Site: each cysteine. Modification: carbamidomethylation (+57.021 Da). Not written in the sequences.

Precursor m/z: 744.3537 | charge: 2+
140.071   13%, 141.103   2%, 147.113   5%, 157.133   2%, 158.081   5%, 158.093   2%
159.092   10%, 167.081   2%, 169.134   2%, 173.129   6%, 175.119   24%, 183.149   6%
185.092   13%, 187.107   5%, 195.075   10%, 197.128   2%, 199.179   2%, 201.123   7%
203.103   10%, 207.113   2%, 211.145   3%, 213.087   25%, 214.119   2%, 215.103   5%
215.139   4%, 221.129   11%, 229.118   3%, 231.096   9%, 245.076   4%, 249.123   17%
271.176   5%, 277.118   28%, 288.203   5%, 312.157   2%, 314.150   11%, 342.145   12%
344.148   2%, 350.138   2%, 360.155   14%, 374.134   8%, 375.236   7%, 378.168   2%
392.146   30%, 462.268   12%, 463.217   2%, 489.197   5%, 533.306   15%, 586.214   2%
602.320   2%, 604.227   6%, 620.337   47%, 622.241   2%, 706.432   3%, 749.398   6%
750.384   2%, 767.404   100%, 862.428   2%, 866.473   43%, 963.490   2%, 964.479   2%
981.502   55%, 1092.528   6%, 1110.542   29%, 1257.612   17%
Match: ETFEDVFSASSLR (confidence 99%)
Elemental formula: C65H98N16O24 | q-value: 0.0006 | Protein: Tartrate-resistant acid phosphatase type 5 (ACP5, F6WFF6) | Position in protein: 88-100 | Protein's organism: Equus caballus | Neutral mass: 1486.693 Da | Specificity: one end was not made by the enzyme | Residues whose order the peaks leave open: E1-T2
Ions assigned:
y1	175.119
y2	288.203
y3	375.236
y4	462.268
y5	533.306
y6	620.337
y7	767.404
y8	866.473
y9	981.502
y10	1110.542
y11	1257.612
b2	231.096
b3	378.168
b5	622.241
y1-NH3	158.093
y2-NH3	271.176
y6-H2O	602.320
y7-H2O	749.398
y7-NH3	750.384
y9-H2O	963.490
y9-NH3	964.479
y10-H2O	1092.528
b2-H2O	213.087
b3-H2O	360.155
b4-H2O	489.197
b5-H2O	604.227
a2	203.103
internal SL-CO	173.129
internal DV-CO	187.107
internal SL	201.123
internal DV	215.103
internal TF-CO	221.129
internal ED	245.076
internal TF	249.123
internal FE	277.118
internal EDV	344.148
internal FED-H2O	374.134
internal FED	392.146

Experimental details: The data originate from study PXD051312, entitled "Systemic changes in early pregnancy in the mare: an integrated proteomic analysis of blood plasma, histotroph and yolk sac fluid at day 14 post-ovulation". Sample source (organism): Equus caballus. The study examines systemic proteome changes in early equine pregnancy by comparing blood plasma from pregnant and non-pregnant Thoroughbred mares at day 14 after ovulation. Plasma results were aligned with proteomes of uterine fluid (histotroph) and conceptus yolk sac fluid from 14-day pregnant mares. Enzyme: trypsin. The experiment used HCD for fragmentation.